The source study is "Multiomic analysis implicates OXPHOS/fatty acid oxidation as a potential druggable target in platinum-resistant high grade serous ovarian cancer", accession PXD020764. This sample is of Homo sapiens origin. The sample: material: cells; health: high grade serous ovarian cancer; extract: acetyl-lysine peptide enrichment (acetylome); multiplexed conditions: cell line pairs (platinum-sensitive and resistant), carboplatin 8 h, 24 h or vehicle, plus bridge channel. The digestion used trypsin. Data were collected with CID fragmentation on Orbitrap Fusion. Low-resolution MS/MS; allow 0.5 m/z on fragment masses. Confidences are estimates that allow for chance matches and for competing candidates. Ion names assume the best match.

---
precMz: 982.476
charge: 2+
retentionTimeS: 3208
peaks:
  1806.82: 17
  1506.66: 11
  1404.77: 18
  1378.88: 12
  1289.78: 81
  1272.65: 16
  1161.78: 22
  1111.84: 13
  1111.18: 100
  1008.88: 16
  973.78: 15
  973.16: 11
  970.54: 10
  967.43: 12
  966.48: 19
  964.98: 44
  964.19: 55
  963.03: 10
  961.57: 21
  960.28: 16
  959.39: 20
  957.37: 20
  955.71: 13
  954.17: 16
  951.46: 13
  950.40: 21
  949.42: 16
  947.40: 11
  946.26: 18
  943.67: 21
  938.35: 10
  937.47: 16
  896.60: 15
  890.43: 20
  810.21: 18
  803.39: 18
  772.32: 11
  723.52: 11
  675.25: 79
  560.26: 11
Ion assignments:
- y10+, 1289.78
- b4+, 675.25
- y9+, 1161.78
- y7+, 943.67
- b6+, 890.43
- y11+, 1404.77
- b5+, 803.39
- y10-NH3+, 1272.65
- parent-H2O++, 973.78
- b10+, 1378.88
- b3+, 560.26
- y5+, 772.32
- b11+, 1506.66
Best match: [TMT6plex]-SNEDQSMGNWQIK[Acetyl]R (confident)
PTMs: a TMT 6/10/11-plex tag on the N-terminus and acetylation on K13
Molecular formula: C79[13C]4H131N24[15N]O28S
Matched intensity: 37%
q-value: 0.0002
Protein match: Prelamin-A/C (LMNA, P02545)
Location: 458-471
Taxon: Homo sapiens
Neutral mass: 1962.937 Da
Order not fixed by the main ion series: S1-E3, G8-N9, I12-R14